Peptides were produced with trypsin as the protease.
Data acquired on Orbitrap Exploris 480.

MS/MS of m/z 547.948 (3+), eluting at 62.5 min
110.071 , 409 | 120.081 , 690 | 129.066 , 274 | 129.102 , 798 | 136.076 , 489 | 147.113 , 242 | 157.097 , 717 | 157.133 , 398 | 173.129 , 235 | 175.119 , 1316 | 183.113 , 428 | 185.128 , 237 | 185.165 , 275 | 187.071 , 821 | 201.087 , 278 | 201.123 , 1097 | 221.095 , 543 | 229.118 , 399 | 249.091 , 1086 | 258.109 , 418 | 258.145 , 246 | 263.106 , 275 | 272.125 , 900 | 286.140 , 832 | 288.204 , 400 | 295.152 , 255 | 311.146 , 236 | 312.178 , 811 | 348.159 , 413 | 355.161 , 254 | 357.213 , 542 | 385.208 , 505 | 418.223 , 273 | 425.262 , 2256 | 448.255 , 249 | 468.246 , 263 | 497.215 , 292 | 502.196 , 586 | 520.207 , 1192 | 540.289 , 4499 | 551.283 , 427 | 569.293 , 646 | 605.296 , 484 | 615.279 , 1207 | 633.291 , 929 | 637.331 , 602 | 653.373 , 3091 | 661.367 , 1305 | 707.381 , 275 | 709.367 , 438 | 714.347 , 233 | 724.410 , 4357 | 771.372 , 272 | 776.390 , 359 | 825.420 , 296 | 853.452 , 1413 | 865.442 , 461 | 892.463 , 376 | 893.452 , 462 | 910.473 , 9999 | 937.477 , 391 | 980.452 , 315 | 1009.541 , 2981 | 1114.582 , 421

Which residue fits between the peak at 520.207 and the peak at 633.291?
The two peaks differ by 113.084; this matches leucine or isoleucine (L/I), residue mass 113.084.

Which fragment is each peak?
y1: 175.119
y2: 312.178
y3: 425.262
y4: 540.289
y5: 653.373
y6: 724.410
y7: 853.452
y8: 910.473
y9: 1009.541
b2: 249.091
b3: 348.159
b5: 520.207
b6: 633.291
y2-NH3: 295.152
y6-NH3: 707.381
y7-H2O^2+: 418.223
y8-H2O: 892.463
y8-NH3: 893.452
b5-H2O: 502.196
b6-CH4SO: 569.293
b6-H2O: 615.279
b7-H2O: 714.347
b8-H2O: 771.372
a2: 221.095
a6: 605.296
int(VG-CO): 129.102
int(VG): 157.097
int(AI-CO): 157.133
int(TV-CO): 173.129
int(TV-H2O): 183.113
int(AI): 185.128
int(GE): 187.071
int(EA): 201.087
int(TV): 201.123
int(DI): 229.118
int(GEA): 258.109
int(TVG): 258.145
int(VGD): 272.125
int(GDI): 286.140
int(VGDI): 385.208
imm. H: 110.071

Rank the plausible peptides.
M(ox)TVGDIVGEAIDIHR
Posterior probability: 0.99
Alternative assignments: none found

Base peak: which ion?
Ion y8 is the peak at m/z 910.473: the last 8 residues (GEAIDIHR), charge 1+.

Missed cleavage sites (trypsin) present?
None were missed.

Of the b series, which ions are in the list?
b2, b3, b5 and b6.

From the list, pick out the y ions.
y1, y2, y3, y4, y5, y6, y7, y8 and y9.